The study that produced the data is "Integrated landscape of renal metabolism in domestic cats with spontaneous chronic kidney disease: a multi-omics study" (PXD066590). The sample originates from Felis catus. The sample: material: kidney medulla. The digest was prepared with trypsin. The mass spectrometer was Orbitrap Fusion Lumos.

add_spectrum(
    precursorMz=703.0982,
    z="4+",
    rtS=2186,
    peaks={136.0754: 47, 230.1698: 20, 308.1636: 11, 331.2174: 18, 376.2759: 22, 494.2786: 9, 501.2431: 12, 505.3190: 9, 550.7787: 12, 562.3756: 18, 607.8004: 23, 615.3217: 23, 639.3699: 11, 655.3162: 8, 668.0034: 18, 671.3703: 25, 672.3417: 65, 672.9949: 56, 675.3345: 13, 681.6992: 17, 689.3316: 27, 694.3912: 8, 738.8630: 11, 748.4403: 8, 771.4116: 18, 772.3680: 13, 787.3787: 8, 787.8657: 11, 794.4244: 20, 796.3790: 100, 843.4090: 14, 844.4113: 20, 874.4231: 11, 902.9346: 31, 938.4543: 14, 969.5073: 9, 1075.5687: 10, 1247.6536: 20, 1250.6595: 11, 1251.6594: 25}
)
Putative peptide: TYTVRNEHVNYVDVGGAYVGPTQNR
Match probability: 0.99
Mods: none | Calculated monoisotopic mass: 2808.3580 Da | Bond coverage: 12 of 24 | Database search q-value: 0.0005 | Taxon: Felis catus | Precursor neutral mass: 2808.364 Da | Order not shown by the fragments: T1-H8, V14-G15, P21-R25
Annotated peaks: 136.0754 [imm(Y)]; 308.1636 [y5++]; 501.2431 [b8++]; 550.7787 [b9++]; 607.8004 [b10++]; 615.3217 [y5]; 655.3162 [y6-NH3]; 672.3417 [y6]; 689.3316 [b11++]; 738.8630 [b12++]; 771.4116 [y7]; 787.3787 [b13-H2O++]; 787.8657 [b13-NH3++]; 796.3790 [b13++]; 874.4231 [b15++]; 902.9346 [b16++]; 938.4543 [b17++]